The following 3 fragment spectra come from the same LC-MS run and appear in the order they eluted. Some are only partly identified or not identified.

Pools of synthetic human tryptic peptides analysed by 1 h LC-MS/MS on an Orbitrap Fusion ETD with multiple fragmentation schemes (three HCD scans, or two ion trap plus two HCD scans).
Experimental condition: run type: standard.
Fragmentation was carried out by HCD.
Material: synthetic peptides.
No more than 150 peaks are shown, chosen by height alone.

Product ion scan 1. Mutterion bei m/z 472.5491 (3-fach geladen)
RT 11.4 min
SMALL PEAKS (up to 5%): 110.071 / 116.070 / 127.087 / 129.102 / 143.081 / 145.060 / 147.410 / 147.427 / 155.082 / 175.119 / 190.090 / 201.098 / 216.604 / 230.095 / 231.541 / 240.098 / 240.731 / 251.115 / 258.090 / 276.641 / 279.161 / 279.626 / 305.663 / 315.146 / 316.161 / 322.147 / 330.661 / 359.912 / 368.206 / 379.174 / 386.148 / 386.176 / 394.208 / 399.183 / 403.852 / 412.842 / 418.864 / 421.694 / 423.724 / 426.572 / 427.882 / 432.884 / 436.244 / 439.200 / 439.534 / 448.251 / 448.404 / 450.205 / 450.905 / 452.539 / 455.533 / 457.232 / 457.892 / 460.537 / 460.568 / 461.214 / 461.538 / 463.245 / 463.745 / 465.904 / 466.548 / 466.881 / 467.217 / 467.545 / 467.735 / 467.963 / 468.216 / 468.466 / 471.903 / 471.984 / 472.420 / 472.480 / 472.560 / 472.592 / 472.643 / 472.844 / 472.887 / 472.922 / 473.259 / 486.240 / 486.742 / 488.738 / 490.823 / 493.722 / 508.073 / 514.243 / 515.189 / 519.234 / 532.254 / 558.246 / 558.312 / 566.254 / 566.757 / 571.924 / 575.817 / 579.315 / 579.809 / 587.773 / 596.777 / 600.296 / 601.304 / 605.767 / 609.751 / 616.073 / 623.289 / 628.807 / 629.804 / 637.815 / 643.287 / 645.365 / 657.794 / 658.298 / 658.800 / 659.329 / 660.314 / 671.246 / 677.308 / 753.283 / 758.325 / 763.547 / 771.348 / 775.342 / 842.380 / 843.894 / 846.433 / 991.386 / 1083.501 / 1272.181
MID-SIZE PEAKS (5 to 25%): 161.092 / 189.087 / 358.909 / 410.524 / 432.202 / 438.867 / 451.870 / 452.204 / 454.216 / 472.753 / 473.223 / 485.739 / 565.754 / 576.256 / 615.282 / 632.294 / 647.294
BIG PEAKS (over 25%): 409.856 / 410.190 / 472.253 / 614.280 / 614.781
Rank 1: TSPC(cam)SGGPDRPER
P(correct): 90%
Not ruled out: n/a
Assigned peaks:
a_2	161.092
y_1	175.119
b_2	189.087
b_2 isotope	190.090
y_4²⁺	279.161
y_11³⁺	409.856
y_11³⁺ isotope	410.190
y_11³⁺ 2nd isotope	410.524
y_12³⁺	438.867
y_12³⁺ isotope	439.200
y_12³⁺ 2nd isotope	439.534
precursor-H2O³⁺	466.548
precursor-H2O³⁺ isotope	466.881
y_9²⁺	485.739
y_9²⁺ isotope	486.240
y_9²⁺ 2nd isotope	486.742
b_5-H2O	515.189
y_10²⁺	565.754
y_10²⁺ isotope	566.254
y_10²⁺ 2nd isotope	566.757
y_11-NH3²⁺	605.767
y_11²⁺	614.280
y_11²⁺ isotope	614.781
y_11²⁺ 2nd isotope	615.282
y_12²⁺	657.794
y_12²⁺ isotope	658.298
y_12²⁺ 2nd isotope	658.800
Likely co-fragmented peptide: KAGPC(cam)EQAGSPC(cam)R/3 at m/z 473.21, with y_3 432.202, b_5 514.243, y_4 519.234, y_5 576.256, b_6 643.287, y_6 647.294, b_7 771.348, b_8 842.380

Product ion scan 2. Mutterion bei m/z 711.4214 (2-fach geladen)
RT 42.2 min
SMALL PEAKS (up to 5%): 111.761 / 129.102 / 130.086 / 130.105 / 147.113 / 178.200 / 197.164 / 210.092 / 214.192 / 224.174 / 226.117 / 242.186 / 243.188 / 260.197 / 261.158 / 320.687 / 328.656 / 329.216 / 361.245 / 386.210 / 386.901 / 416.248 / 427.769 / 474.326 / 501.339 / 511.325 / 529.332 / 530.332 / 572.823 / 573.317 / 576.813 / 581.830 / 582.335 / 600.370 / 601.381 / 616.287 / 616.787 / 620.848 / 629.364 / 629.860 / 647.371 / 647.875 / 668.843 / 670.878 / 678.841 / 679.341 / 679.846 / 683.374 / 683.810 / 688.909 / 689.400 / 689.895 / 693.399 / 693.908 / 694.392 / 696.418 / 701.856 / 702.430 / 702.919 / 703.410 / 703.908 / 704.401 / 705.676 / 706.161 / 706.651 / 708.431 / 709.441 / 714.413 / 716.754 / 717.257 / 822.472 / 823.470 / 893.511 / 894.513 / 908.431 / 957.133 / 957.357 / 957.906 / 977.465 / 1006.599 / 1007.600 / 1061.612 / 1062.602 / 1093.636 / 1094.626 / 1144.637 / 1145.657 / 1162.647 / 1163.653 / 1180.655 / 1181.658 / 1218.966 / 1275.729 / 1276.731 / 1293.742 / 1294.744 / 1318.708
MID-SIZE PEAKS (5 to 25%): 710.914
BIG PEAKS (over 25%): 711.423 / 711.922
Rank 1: KISSLANSFLTIK
P(correct): 99%
Not ruled out: n/a
Assigned peaks:
y_1-H2O	129.102
y_1-NH3	130.086
y_1-H2O isotope	130.105
y_1	147.113
a_2	214.192
b_2-H2O	224.174
b_2	242.186
b_2 isotope	243.188
y_2	260.197
internal-FL	261.158
b_3	329.216
y_3	361.245
b_4	416.248
y_4	474.326
a_5	501.339
b_5-H2O	511.325
b_5	529.332
b_5 isotope	530.332
b_11-H2O²⁺	572.823
b_11-NH3²⁺	573.317
b_11²⁺	581.830
b_11²⁺ isotope	582.335
b_6	600.370
b_12-H2O²⁺	629.364
b_12-H2O²⁺ isotope	629.860
y_12²⁺	647.371
y_12²⁺ isotope	647.875
precursor-NH3²⁺	702.919
y_6	708.431
precursor²⁺	711.423
precursor²⁺ isotope	711.922
b_7	714.413
y_7	822.472
y_7 isotope	823.470
y_8	893.511
y_8 isotope	894.513
y_9	1006.599
y_9 isotope	1007.600
b_10	1061.612
y_10	1093.636
b_11-H2O	1144.637
b_11	1162.647
b_11 isotope	1163.653
y_11	1180.655
y_11 isotope	1181.658
b_12	1275.729
b_12 isotope	1276.731
y_12	1293.742
y_12 isotope	1294.744

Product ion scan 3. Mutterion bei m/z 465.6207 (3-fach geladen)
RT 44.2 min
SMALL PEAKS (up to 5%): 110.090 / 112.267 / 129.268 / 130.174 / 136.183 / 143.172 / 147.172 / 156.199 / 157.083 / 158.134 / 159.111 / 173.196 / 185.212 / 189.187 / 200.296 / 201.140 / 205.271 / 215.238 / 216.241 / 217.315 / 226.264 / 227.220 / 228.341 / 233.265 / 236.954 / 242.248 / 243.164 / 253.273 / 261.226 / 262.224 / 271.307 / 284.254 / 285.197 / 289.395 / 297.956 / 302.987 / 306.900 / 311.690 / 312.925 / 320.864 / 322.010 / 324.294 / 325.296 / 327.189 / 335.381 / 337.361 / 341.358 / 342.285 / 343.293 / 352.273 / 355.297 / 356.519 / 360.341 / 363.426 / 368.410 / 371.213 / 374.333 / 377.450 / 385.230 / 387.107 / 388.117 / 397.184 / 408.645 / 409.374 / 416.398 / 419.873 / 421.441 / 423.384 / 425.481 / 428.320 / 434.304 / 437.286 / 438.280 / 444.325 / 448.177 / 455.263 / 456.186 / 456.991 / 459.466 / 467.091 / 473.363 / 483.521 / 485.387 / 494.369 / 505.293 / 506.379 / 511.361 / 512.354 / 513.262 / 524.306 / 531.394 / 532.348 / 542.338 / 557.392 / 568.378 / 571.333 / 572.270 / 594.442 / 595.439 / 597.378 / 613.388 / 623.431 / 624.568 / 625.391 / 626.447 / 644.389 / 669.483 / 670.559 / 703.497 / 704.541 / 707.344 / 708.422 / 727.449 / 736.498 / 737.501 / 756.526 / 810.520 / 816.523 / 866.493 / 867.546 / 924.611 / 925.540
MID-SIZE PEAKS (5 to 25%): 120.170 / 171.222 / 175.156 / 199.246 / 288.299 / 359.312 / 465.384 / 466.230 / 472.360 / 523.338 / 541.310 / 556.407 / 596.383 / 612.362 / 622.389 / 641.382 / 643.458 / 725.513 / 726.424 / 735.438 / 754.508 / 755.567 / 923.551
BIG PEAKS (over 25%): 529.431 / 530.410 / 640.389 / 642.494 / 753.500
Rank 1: EGRPTVILGLALR
P(correct): 60%
Not ruled out: n/a
Assigned peaks:
y_11-NH3²⁺	596.383
y_6-NH3	625.391
b_8	866.493